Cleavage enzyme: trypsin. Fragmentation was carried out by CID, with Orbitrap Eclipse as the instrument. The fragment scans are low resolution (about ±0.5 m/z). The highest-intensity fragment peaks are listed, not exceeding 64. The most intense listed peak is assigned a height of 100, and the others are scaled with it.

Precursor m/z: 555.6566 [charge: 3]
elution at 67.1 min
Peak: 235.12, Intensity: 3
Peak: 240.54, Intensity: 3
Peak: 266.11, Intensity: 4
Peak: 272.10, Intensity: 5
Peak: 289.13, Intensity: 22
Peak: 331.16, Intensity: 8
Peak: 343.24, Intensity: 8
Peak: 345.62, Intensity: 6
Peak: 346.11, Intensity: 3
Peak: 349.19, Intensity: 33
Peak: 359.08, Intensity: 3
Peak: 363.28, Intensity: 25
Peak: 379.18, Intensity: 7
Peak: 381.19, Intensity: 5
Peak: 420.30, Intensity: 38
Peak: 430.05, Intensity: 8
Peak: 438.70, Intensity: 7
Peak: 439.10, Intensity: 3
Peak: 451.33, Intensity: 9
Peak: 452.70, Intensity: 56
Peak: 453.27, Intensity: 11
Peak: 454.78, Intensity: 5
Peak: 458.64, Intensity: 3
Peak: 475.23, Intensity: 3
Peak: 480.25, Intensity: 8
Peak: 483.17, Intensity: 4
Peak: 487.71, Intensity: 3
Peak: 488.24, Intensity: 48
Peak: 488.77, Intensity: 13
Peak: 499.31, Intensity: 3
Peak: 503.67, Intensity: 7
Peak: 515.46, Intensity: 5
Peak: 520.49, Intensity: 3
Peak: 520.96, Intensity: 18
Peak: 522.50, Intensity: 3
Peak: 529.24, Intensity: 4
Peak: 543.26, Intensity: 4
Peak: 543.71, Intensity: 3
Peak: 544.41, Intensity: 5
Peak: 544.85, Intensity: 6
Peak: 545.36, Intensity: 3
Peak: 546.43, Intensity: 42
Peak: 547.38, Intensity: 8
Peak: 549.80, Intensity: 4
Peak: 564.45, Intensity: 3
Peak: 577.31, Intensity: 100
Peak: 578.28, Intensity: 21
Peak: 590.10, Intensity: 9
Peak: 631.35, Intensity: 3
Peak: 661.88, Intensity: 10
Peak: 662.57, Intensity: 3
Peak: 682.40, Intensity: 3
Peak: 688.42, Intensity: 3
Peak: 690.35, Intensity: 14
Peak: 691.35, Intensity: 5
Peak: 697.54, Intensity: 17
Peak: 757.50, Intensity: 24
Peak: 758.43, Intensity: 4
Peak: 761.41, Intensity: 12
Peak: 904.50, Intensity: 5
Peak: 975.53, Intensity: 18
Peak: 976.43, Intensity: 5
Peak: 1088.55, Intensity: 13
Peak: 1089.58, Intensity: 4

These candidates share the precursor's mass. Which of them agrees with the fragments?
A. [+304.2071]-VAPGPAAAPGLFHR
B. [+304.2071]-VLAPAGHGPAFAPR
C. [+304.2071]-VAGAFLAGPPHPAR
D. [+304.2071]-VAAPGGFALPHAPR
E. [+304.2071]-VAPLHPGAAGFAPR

Candidate D.

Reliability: 0.99
What each peak is: 272.10 -> y2; 289.13 -> y5^2; 343.24 -> y3; 381.19 -> y7^2; 452.70 -> b7^2; 454.78 -> y8^2; 475.23 -> b2; 480.25 -> y4; 483.17 -> y9^2; 488.24 -> b8^2; 544.85 -> b9^2; 546.43 -> b3; 547.38 -> b3 iso1; 577.31 -> y5; 578.28 -> y5 iso1; 631.35 -> y13^2; 661.88 -> b11^2; 682.40 -> b5-H2O; 690.35 -> y6; 691.35 -> y6 iso1; 697.54 -> b12^2; 757.50 -> b6; 758.43 -> b6 iso1; 761.41 -> y7; 904.50 -> b7; 975.53 -> b8; 976.43 -> b8 iso1; 1088.55 -> b9; 1089.58 -> b9 iso1